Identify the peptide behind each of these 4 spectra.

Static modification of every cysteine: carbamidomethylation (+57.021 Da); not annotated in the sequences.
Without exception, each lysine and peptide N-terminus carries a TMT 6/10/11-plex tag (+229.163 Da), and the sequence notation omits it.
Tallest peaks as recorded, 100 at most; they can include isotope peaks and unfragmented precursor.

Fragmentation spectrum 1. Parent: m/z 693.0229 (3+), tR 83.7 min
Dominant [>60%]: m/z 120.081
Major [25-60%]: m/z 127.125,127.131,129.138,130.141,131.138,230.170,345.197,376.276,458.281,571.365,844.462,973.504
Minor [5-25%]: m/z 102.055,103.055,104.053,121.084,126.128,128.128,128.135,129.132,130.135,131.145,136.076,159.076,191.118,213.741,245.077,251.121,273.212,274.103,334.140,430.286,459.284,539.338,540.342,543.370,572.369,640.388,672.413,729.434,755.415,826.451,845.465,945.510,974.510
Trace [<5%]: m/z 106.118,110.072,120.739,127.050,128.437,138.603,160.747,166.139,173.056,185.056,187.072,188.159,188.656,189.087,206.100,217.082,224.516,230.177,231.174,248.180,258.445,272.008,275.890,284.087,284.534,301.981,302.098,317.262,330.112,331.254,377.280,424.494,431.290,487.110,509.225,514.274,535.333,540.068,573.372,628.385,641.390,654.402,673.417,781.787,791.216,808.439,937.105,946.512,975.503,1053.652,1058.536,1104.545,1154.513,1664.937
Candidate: DIITGDEMFADTYK
Match probability: 0.99
Molecular formula: C87[13C]8H147N17[15N]2O30S | Cleavages seen: 13 of 13
Identified fragments: 376.28 y1, 539.34 y2, 640.39 y3, 755.42 y4, 826.45 y5, 345.20 b1, 458.28 b2, 571.37 b3, 672.41 b4, 729.43 b5, 844.46 b6, 973.50 b7, 1104.55 b8, 808.44 y5-H2O, 654.40 b4-H2O, 430.29 a2, 543.37 a3, 945.51 a7, 159.08 int. TG, 173.06 int. GD, 187.07 int. AD, 189.09 int. DT-CO, 217.08 int. DT, 245.08 int. DE, 274.10 int. TGD, 284.09 int. GDE-H2O, 302.10 int. GDE, 334.14 int. FAD, 102.06 Imm-E, 104.05 Imm-M, 120.08 Imm-F, 136.08 Imm-Y, 230.17 intact tag, 126.13 reporter ion, 127.13 reporter ion, 127.13 reporter ion, 128.13 reporter ion, 128.14 reporter ion, 129.13 reporter ion, 129.14 reporter ion, 130.14 reporter ion, 130.14 reporter ion, 131.14 reporter ion, 131.15 reporter ion, 121.08 Imm-F isotope, 231.17 intact tag isotope, 377.28 y1 isotope, 431.29 a2 isotope, 459.28 b2 isotope, 540.34 y2 isotope, 572.37 b3 isotope, 573.37 b3 2nd isotope, 641.39 y3 isotope, 673.42 b4 isotope, 845.47 b6 isotope, 946.51 a7 isotope, 974.51 b7 isotope

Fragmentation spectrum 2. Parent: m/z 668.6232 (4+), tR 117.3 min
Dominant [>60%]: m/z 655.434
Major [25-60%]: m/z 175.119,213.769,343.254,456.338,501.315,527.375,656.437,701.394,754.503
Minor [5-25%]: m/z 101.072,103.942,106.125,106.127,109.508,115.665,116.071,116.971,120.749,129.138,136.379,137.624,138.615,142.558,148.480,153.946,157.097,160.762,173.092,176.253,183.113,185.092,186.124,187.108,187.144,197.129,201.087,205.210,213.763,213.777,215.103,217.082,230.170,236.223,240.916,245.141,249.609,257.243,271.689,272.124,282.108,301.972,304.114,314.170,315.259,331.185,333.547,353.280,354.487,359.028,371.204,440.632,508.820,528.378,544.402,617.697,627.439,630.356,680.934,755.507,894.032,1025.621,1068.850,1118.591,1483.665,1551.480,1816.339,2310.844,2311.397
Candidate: LIAQVVGDVDTTLSDTLAELNVR
Match probability: 0.90
Molecular formula: C113[13C]4H200N29[15N]O40 | Cleavages seen: 10 of 22
Identified fragments: 175.12 y1, 501.32 y4, 630.36 y5, 701.39 y6, 343.25 b1, 456.34 b2, 527.38 b3, 655.43 b4, 754.50 b5, 1025.62 b8, 371.20 y3-NH3, 315.26 a1, 627.44 a4, 272.12 int. VGD, 304.11 int. SDT, 314.17 int. LAE, 101.07 Imm-Q, 230.17 intact tag, 129.14 reporter ion, 528.38 b3 isotope, 656.44 b4 isotope, 755.51 b5 isotope

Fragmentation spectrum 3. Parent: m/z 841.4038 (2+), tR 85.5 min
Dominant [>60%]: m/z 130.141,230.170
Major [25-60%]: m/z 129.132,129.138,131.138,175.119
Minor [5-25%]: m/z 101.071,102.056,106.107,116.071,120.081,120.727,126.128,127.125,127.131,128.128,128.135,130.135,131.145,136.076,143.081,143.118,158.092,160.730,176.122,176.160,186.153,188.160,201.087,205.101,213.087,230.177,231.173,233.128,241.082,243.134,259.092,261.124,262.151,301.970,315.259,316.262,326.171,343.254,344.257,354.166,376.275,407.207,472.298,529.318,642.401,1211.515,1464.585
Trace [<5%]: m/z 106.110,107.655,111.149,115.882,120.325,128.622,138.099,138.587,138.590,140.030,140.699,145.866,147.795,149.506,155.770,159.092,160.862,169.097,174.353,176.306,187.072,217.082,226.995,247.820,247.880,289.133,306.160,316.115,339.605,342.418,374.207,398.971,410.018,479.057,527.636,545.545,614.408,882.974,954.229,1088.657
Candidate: IEGLEEEMDTMR
Match probability: 0.99
Molecular formula: C66[13C]4H117N16[15N]O26S2 | Cleavages seen: 7 of 11 | Taxon: Drosophila melanogaster
Identified fragments: 175.12 y1, 306.16 y2, 407.21 y3, 343.25 b1, 472.30 b2, 529.32 b3, 642.40 b4, 158.09 y1-NH3, 289.13 y2-NH3, 315.26 a1, 614.41 a4, 102.06 Imm-E, 230.17 intact tag, 126.13 reporter ion, 127.13 reporter ion, 127.13 reporter ion, 128.13 reporter ion, 128.14 reporter ion, 129.13 reporter ion, 129.14 reporter ion, 130.14 reporter ion, 130.14 reporter ion, 131.14 reporter ion, 131.15 reporter ion, 176.12 y1 isotope, 231.17 intact tag isotope, 316.26 a1 isotope, 344.26 b1 isotope

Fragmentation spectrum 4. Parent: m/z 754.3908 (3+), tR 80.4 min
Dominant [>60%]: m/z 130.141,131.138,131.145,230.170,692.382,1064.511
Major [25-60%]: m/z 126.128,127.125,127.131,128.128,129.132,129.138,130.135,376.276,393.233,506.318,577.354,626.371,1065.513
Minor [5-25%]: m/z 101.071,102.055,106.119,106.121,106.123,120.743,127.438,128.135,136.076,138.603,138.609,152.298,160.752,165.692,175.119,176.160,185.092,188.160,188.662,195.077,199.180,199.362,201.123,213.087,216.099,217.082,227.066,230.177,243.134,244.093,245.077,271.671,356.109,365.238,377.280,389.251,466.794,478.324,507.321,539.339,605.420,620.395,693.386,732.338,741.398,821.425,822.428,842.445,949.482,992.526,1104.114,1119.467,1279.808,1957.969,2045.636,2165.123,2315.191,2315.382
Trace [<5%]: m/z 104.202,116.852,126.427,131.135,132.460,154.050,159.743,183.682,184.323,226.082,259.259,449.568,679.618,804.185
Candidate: YLADEQDLIETDSYK
Match probability: 0.99
Molecular formula: C95[13C]8H159N19[15N]2O35 | Cleavages seen: 12 of 14 | Taxon: Drosophila melanogaster
Identified fragments: 376.28 y1, 539.34 y2, 626.37 y3, 741.40 y4, 842.45 y5, 393.23 b1, 506.32 b2, 577.35 b3, 692.38 b4, 821.43 b5, 949.48 b6, 1064.51 b7, 365.24 a1, 478.32 a2, 216.10 int. QD-CO, 217.08 int. TD, 227.07 int. DE-H2O, 243.13 int. IE, 244.09 int. QD, 245.08 int. DE, 101.07 Imm-Q, 102.06 Imm-E, 136.08 Imm-Y, 230.17 intact tag, 126.13 reporter ion, 127.13 reporter ion, 127.13 reporter ion, 128.13 reporter ion, 128.14 reporter ion, 129.13 reporter ion, 129.14 reporter ion, 130.14 reporter ion, 130.14 reporter ion, 131.14 reporter ion, 131.14 reporter ion, 131.15 reporter ion, 377.28 y1 isotope, 507.32 b2 isotope, 693.39 b4 isotope, 822.43 b5 isotope, 1065.51 b7 isotope

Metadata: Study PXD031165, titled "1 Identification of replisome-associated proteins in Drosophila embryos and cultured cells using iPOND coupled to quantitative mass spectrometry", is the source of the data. This one is from Drosophila melanogaster. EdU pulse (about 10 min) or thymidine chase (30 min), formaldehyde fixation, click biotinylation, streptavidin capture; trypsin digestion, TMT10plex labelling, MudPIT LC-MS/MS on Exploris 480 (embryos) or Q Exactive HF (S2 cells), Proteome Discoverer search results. Sample details: material: whole embryos; time: 3-5 h after egg laying (post-MZT); extract: iPOND streptavidin pull-down of EdU-labelled nascent chromatin; multiplexed conditions: EdU pulse and thymidine chase replicates. enzyme=trypsin. Fragmented by HCD.